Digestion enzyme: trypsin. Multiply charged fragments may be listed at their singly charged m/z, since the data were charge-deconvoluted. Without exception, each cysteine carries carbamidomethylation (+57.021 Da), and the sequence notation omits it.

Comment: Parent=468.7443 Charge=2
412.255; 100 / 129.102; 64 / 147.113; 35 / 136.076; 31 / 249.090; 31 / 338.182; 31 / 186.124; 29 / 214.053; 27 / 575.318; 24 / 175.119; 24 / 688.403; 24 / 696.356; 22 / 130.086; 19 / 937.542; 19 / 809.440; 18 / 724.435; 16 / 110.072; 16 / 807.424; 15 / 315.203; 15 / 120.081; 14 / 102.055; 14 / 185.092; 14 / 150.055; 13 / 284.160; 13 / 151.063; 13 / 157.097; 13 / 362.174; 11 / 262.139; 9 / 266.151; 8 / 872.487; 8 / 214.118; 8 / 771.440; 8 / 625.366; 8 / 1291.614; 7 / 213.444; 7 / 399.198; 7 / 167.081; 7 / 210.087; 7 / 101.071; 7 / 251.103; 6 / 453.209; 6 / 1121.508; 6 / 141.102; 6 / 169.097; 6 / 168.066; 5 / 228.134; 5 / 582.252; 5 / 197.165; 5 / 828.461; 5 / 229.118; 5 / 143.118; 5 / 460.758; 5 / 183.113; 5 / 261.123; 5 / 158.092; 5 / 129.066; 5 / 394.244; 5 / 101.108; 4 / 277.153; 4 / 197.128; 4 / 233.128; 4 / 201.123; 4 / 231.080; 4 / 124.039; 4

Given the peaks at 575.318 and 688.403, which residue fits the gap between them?
The two peaks differ by 113.085; this matches leucine or isoleucine (L/I), residue mass 113.084.

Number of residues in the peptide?
8 amino acid residues.

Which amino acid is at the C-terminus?
K, lysine.

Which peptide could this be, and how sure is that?
1) TM[+15.9949]IYPPAK (near certain)

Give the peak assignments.
y1 (147.113), y3 (315.203), y4 (412.255), y5 (575.318), y6 (688.403), b2 (249.090), b3 (362.174), y1-H2O (129.102), y1-NH3 (130.086), y2-NH3 (201.123), y4-H2O (394.244), y7-CH4SO (771.440), b2-CH4SO (185.092), b2-H2O (231.080), int. PPA (266.151), imm. K (101.108), imm. Y (136.076)

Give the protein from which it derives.
Eukaryotic translation initiation factor 3 subunit A (TIF3A1, Q40554, Nicotiana tabacum), residues 534 to 541; it is shared, with other genes numbering 2.

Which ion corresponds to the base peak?
m/z 412.255 represents y4, namely the last 4 residues (PPAK), charge 1+.